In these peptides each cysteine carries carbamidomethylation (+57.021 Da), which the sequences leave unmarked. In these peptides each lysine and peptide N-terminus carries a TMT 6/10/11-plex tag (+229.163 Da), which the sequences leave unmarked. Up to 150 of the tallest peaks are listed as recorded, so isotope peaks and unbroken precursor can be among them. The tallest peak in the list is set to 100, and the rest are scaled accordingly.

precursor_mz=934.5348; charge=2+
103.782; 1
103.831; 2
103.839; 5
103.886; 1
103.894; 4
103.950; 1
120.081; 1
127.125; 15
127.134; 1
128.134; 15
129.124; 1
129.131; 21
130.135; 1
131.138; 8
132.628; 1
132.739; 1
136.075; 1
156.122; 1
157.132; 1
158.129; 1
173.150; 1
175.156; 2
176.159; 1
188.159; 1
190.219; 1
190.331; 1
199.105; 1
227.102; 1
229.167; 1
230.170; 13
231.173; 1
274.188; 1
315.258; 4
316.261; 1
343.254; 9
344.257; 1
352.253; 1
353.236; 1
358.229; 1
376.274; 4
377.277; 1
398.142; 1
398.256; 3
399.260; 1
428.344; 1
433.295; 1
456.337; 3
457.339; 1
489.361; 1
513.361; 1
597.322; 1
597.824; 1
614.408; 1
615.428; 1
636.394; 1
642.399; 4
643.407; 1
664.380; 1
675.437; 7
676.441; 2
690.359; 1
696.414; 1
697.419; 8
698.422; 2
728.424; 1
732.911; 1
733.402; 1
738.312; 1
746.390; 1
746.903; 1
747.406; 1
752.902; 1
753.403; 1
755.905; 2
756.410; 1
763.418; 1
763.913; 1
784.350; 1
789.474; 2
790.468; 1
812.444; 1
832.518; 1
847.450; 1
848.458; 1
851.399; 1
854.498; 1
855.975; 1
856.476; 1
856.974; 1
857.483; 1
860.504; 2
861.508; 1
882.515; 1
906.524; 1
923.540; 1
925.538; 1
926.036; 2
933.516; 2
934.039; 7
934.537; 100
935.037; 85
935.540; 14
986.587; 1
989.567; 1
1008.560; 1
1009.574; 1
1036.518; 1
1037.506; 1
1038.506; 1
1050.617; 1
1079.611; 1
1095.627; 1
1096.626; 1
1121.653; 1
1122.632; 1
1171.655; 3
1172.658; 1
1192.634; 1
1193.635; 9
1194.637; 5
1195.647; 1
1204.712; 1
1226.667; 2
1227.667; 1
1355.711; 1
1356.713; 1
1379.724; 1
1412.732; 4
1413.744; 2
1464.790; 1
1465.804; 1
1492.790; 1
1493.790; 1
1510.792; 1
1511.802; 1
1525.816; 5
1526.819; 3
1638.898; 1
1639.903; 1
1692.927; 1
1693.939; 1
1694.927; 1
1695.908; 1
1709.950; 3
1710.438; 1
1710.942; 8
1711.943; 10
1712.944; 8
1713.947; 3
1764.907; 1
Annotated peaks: 376.274 -> y1+, 489.361 -> y2+, 675.437 -> y3+, 812.444 -> y4+, 1008.560 -> y6+, 1079.611 -> y7+, 1226.667 -> y8+, 1355.711 -> y9+, 1412.732 -> y10+, 1525.816 -> y11+, 763.418 -> y11++, 343.254 -> b1+, 456.337 -> b2+, 513.361 -> b3+, 642.399 -> b4+, 789.474 -> b5+, 860.504 -> b6+, 1193.635 -> b9+, 1379.724 -> b10+, 1492.790 -> b11+, 315.258 -> a1+, 428.344 -> a2+, 614.408 -> a4+, 925.538 -> prec-H2O++, 934.537 -> prec++, 120.081 -> F immonium, 230.170 -> whole tag, 127.125 -> tag reporter, 127.134 -> tag reporter, 128.134 -> tag reporter, 129.131 -> tag reporter, 130.135 -> tag reporter, 131.138 -> tag reporter, 231.173 -> whole tag isotope, 316.261 -> a1+ isotope, 344.257 -> b1+ isotope, 377.277 -> y1+ isotope, 457.339 -> b2+ isotope, 643.407 -> b4+ isotope, 676.441 -> y3+ isotope, 763.913 -> y11++ isotope, 861.508 -> b6+ isotope, 926.036 -> prec-H2O++ isotope, 935.037 -> prec++ isotope, 935.540 -> prec++ 2nd isotope, 1194.637 -> b9+ isotope, 1195.647 -> b9+ 2nd isotope, 1227.667 -> y8+ isotope, 1356.713 -> y9+ isotope, 1413.744 -> y10+ isotope, 1493.790 -> b11+ isotope, 1526.819 -> y11+ isotope
Best hit: IIGEFAPVDWIK and a sodium ion in place of a proton (+21.982 Da), position not fixed by the fragments
Confidence: 90%
Source protein: TonB-dependent receptor (D0Y83_06860, A0A5P6NAG9)
Species: Qipengyuania flava

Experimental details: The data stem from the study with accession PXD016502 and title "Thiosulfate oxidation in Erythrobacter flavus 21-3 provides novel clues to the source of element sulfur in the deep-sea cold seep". Species of origin: Qipengyuania flava. Recorded for this sample: strain: 21-3; genome: CP032228; material: cells; genotype: wild type; medium: 2216E marine broth in artificial seawater. Digested with trypsin. Instrument = Q Exactive Plus; fragmentation = HCD.